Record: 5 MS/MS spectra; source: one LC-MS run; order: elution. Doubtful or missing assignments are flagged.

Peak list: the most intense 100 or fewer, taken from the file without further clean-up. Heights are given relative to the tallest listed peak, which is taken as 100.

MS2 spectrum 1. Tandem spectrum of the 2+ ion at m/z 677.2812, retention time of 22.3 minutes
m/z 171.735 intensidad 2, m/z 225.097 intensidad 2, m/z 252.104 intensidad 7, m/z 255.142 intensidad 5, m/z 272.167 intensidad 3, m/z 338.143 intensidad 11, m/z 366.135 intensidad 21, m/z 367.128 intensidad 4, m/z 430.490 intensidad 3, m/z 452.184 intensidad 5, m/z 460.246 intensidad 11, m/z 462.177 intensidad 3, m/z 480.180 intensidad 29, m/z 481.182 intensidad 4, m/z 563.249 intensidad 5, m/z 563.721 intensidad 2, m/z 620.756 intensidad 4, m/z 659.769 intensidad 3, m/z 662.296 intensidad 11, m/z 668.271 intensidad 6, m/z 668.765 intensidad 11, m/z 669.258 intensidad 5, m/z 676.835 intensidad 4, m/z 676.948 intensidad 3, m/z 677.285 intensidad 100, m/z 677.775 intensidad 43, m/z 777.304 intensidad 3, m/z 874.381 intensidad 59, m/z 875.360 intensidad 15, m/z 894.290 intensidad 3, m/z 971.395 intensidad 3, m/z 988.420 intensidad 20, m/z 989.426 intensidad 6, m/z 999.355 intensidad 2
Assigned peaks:
874.381 → y8
480.180 → b4
366.135 → b3
988.420 → y9
338.143 → a3
668.765 → prec-NH3++
460.246 → y4
662.296 → y6
252.104 → HN internal
989.426 → y9 isotope
668.271 → prec-H2O++
255.142 → y2-NH3
563.249 → y10++
452.184 → a4
620.756 → y11++
481.182 → b4 isotope
272.167 → y2
971.395 → y9-NH3
Peptide call: (ac)-ADHNPDSDSTPR
Confidence: 0.99
Protein match: Centromere protein T (CENPT, Q96BT3) | Location: 2-13 | Organism: Homo sapiens

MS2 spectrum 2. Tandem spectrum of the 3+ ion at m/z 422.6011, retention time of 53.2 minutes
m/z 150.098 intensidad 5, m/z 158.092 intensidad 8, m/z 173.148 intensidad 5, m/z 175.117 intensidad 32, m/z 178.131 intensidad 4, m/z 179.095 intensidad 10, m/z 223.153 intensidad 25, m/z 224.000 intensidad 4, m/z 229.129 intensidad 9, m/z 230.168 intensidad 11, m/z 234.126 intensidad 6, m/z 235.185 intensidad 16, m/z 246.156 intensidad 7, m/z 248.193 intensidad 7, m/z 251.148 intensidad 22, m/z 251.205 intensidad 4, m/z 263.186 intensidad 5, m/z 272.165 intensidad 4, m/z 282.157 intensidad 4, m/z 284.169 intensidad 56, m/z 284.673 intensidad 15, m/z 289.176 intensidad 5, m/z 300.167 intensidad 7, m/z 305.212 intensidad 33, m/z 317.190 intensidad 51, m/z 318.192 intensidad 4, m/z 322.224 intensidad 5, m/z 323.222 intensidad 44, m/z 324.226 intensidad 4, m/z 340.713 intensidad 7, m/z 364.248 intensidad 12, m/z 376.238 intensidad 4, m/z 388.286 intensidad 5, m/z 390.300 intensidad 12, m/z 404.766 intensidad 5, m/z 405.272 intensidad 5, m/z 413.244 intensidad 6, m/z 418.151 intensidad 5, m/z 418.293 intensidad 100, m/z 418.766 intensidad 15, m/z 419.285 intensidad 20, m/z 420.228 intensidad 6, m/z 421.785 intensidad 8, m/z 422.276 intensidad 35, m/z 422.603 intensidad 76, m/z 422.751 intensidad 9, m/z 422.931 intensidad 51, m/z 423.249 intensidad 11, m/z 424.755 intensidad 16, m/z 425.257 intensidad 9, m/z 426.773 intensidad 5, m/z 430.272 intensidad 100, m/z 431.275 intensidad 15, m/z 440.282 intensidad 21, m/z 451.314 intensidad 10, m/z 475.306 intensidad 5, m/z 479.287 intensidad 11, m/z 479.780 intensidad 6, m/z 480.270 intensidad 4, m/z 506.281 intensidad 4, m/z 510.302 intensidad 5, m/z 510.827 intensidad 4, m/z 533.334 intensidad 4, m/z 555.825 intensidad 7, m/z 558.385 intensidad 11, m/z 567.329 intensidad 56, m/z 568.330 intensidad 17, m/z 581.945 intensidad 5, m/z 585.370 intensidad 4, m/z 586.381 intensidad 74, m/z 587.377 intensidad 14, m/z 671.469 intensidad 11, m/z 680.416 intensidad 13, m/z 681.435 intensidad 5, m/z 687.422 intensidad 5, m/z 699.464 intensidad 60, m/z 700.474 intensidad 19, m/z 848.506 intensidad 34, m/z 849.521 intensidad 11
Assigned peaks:
418.293 → b1
430.272 → y4
422.603 → prec+++
586.381 → b3
699.464 → b4
284.169 → y5++
567.329 → y5
317.190 → y3
848.506 → y8
305.212 → tag ion
175.117 → y1
223.153 → LH-CO internal
251.148 → LH internal
700.474 → b4 isotope
568.330 → y5 isotope
424.755 → y8++
431.275 → y4 isotope
418.766 → b5++
284.673 → y5++ isotope
680.416 → y6
390.300 → a1
558.385 → a3
671.469 → a4
229.129 → y2-NH3
425.257 → y8++ isotope
158.092 → y1-NH3
246.156 → y2
340.713 → y6++
300.167 → y3-NH3
413.244 → y4-NH3
475.306 → b6++
510.827 → b7++
318.192 → y3 isotope
Peptide call: (tmtpro)-LPALHIAAR
Confidence: 0.99

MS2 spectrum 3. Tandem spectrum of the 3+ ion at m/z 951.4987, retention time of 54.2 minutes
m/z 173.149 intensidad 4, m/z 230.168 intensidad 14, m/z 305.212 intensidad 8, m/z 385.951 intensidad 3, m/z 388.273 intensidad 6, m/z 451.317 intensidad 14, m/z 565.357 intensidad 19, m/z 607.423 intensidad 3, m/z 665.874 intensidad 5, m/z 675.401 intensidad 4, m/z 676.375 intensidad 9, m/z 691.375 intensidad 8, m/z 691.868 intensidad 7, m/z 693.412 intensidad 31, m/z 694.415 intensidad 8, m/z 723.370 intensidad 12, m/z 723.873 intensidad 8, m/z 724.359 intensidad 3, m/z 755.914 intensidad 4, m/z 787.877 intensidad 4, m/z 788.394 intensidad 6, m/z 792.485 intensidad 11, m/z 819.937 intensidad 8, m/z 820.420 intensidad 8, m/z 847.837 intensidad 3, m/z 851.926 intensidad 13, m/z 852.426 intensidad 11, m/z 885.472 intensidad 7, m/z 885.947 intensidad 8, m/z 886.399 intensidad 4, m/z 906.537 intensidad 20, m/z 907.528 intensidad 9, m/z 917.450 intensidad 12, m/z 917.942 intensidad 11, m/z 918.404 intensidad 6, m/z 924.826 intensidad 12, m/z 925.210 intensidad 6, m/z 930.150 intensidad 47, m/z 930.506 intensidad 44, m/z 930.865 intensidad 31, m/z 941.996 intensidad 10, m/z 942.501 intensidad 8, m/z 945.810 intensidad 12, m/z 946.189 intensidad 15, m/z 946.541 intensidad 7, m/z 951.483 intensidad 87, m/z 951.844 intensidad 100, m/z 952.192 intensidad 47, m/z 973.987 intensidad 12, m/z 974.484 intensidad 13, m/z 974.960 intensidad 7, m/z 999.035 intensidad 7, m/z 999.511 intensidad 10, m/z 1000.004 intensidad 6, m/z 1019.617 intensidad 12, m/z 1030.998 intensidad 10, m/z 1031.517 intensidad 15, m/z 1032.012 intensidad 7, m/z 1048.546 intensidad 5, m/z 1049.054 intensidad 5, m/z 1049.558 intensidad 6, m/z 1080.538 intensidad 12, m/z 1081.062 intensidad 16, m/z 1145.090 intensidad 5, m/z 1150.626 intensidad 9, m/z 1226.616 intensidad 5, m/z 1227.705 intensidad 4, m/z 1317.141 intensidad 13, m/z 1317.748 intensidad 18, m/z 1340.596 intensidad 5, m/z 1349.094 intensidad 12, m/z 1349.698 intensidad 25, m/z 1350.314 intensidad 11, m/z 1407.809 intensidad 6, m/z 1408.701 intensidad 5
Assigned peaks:
693.412 → y3
906.537 → y5
565.357 → y2
451.317 → y1
974.484 → b11++ isotope
851.926 → b9++
723.370 → b7++
973.987 → b11++
945.810 → prec-NH3+++
1019.617 → y6
1080.538 → b13++
917.450 → b10++
792.485 → y4
852.426 → b9++ isotope
1030.998 → b12++
305.212 → tag ion
694.415 → y3 isotope
723.873 → b7++ isotope
665.874 → b6++
Peptide call: (tmtpro)-M(ox)SMK(tmtpro)EVDEQMLNVQNK(tmtpro)
Confidence: 0.75
Close rivals: (tmtpro)-MSM(ox)K(tmtpro)EVDEQMLNVQNK(tmtpro), probability 0.20
Too few site-determining ions to place the modification firmly.

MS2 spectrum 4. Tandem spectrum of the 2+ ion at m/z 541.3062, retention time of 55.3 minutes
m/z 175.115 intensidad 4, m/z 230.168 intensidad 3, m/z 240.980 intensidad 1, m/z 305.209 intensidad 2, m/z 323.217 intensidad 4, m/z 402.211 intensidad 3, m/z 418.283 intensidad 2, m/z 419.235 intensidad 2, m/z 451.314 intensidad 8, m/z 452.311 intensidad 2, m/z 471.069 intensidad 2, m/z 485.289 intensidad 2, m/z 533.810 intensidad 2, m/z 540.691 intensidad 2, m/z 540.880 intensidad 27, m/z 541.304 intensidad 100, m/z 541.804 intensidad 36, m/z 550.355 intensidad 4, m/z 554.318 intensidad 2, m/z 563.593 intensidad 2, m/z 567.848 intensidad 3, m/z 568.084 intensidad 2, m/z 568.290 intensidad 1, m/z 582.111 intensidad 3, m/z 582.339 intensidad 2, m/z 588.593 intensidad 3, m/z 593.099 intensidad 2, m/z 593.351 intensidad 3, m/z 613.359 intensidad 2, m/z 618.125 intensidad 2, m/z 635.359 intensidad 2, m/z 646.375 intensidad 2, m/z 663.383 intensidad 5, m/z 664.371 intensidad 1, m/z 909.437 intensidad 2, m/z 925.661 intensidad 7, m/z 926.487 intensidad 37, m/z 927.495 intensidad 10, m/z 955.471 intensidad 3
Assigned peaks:
663.383 → b4
402.211 → y3-NH3
419.235 → y3
646.375 → y6
Peptide call: (tmtpro)-MGAVFPR
Confidence: 0.85
Close rivals: something else, probability 0.15
Protein match: Serine/threonine-protein kinase MRCK gamma (CDC42BPG, Q6DT37) | Location: 854-860 | Organism: Homo sapiens

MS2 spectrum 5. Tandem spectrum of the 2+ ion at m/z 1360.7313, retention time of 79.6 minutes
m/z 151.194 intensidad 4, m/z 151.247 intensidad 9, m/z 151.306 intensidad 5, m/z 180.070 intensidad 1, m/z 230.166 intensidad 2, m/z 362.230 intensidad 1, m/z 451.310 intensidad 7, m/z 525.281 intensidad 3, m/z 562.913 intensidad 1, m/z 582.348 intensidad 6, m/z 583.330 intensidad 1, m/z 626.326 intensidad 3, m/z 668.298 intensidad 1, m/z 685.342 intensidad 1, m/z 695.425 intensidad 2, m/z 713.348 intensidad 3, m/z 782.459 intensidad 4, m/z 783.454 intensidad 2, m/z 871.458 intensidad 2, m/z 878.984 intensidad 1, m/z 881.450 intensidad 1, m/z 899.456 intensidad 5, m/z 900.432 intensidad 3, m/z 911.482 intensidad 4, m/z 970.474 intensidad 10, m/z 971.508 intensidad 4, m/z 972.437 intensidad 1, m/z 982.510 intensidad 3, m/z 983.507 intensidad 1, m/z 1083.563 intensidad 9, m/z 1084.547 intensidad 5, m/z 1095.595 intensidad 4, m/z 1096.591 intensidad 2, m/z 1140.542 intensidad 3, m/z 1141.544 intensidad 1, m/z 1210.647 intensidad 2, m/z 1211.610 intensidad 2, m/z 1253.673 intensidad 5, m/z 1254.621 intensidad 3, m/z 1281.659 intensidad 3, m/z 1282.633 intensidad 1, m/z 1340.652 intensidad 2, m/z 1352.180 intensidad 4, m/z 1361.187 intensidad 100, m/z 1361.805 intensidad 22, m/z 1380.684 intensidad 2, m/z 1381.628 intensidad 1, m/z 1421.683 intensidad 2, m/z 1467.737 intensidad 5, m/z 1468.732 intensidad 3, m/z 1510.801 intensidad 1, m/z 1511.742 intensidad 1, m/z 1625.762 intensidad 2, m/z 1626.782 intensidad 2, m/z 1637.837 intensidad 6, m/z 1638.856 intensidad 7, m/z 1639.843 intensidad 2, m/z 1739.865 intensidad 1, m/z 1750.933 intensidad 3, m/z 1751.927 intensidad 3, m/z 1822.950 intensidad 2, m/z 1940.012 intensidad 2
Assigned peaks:
970.474 → b6
1083.563 → b7
451.310 → y1
582.348 → y2
1253.673 → b9
782.459 → y4
1210.647 → y8
362.230 → b1
1510.801 → b12
Peptide call: (tmtpro)-GYTSWAIGLSVADLAESIMK(tmtpro)
Confidence: 0.90

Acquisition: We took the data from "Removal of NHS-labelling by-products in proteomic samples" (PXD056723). The study covers Homo sapiens and Bos taurus. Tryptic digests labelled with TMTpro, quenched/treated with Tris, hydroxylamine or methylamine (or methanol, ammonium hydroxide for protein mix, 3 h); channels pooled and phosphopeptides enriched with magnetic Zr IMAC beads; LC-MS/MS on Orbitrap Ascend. Enzymatic digestion was performed using trypsin. MS/MS on Orbitrap Ascend, fragmentation by HCD.